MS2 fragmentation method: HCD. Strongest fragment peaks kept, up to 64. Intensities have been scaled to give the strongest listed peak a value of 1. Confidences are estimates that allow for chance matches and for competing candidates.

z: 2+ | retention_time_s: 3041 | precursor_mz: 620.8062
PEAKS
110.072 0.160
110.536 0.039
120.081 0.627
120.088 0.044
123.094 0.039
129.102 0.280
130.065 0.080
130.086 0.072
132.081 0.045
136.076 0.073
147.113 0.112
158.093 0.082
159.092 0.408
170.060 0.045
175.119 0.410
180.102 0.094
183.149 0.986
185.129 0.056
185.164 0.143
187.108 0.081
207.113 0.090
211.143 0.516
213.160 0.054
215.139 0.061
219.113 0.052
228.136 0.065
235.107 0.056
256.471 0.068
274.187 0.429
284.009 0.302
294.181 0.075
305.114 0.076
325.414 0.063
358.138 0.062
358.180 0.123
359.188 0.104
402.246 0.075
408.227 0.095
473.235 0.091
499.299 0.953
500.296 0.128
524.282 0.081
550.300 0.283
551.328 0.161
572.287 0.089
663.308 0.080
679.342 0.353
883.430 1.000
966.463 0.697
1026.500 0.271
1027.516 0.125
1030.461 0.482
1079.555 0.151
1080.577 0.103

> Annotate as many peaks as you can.
175.12 y1 +R, 274.19 y2 +V, 550.30 y4 +FE, 679.34 y5 +E, 883.43 y7 +GF, 1030.46 y8 +M[+15.9949], 572.29 y9++ +L, 211.14 b2 +PL, 358.18 b3 +M[+15.9949], 158.09 y1-NH3, 966.46 y8-CH4SO, 1079.56 y9-CH4SO, 294.18 b3-CH4SO, 183.15 a2, 120.08 Imm-F

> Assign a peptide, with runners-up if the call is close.
PLM[+15.9949]GFEFEVR, probability 99%

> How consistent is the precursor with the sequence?
The deviation from the calculated m/z of 620.8052 is +1.7 ppm.

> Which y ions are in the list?
y1, y2, y4, y5, y7, y8 and y9.